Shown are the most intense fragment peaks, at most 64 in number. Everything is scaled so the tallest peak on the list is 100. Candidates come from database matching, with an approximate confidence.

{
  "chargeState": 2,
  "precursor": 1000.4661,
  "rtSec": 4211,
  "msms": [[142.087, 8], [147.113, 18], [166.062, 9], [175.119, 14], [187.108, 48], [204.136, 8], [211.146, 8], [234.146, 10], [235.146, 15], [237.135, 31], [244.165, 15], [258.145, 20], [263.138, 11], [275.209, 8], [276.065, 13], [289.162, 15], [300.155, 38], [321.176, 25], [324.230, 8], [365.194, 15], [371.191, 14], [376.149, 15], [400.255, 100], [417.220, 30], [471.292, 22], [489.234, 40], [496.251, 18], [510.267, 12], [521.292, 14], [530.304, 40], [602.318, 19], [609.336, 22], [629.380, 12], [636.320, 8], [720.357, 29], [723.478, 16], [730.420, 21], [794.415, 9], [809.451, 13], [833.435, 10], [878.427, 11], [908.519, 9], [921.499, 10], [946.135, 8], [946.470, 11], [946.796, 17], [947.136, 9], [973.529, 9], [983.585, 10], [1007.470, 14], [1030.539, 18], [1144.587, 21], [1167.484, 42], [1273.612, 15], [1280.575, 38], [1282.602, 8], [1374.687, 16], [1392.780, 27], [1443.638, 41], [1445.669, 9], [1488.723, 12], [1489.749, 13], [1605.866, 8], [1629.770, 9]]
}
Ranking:
1) ADLAK[Carboxymethyl]YIC[Carbamidomethyl]ENQDSISSK: 0.75
Neutral mass: 1998.918 Da
Matched peaks: 147.113 = y1 +K, 234.146 = y2 +S, 321.176 = y3 +S, 521.292 = y5 +SI, 636.320 = y6 +D, 878.427 = y8 +NQ, 1007.470 = y9 +E, 1167.484 = y10 +C[Carbamidomethyl], 1280.575 = y11 +I, 1443.638 = y12 +Y, 300.155 = b3 +ADL, 371.191 = b4 +A, 720.357 = b6 +K[Carboxymethyl]Y, 833.435 = b7 +I

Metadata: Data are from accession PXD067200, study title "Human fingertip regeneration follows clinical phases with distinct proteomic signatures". Organism of origin: Homo sapiens. Sample conditions: material: wound fluid; clinical group: fingertip amputation wound; treatment: silicone finger cap. The protein sample was treated with trypsin for digestion. Instrument used: Q Exactive HF.